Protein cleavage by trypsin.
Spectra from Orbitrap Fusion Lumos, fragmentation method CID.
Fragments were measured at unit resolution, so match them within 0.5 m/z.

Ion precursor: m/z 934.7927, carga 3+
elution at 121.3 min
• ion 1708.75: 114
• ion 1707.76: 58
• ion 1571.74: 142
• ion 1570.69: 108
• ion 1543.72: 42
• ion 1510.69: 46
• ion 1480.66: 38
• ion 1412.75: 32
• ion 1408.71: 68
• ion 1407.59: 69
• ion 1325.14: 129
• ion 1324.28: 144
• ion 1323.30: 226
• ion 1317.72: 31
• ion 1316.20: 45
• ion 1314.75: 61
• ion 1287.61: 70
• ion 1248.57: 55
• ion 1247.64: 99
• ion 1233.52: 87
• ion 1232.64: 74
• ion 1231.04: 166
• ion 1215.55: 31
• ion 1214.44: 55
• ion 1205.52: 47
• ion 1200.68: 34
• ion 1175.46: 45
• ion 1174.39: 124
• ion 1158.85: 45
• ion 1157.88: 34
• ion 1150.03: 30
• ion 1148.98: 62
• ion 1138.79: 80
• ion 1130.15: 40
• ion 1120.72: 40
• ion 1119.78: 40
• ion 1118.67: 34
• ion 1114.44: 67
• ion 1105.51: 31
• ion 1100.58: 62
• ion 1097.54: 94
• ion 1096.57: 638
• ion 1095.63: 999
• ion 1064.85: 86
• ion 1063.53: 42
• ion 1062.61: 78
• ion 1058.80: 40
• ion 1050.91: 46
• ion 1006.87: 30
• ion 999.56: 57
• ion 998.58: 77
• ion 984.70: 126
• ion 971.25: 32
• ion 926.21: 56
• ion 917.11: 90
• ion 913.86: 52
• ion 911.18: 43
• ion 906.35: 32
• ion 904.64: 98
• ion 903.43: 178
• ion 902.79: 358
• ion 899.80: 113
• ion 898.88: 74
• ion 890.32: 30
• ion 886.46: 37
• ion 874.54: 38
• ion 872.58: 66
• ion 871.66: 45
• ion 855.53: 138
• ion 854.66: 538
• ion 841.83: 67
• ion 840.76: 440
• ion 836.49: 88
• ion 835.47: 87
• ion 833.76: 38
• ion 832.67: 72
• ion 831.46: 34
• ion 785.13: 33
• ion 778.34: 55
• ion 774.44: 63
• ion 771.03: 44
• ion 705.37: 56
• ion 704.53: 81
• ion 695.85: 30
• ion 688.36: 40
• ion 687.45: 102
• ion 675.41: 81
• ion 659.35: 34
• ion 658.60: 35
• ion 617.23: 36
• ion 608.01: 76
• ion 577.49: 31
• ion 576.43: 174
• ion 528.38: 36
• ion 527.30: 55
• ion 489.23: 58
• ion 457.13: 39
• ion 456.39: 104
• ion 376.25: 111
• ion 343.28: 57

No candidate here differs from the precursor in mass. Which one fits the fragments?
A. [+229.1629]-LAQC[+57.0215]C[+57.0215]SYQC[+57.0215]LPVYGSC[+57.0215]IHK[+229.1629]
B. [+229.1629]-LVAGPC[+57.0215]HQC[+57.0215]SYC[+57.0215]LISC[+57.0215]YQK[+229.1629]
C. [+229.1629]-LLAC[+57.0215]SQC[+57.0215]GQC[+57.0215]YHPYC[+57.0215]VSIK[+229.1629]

Answer: C

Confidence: 0.99
Peak annotations:
b1 343.28
y1 376.25
b2 456.39
y3 576.43
y3+i 577.49
y4 675.41
b4 687.45
b4+i 688.36
b10²⁺ 704.53
b5 774.44
y10²⁺ 778.34
y5 835.47
b12²⁺ 854.66
a6 874.54
b13²⁺ 902.79
b14²⁺ 984.70
y6 998.58
y6+i 999.56
b7 1062.61
b7+i 1063.53
b15²⁺ 1064.85
y7 1095.63
y7+i 1096.57
y16²⁺ 1138.79
y17²⁺ 1174.39
y18²⁺ 1231.04
y8 1232.64
b9 1247.64
b9+i 1248.57
b10 1407.59
b10+i 1408.71
b11 1570.69
b12 1707.76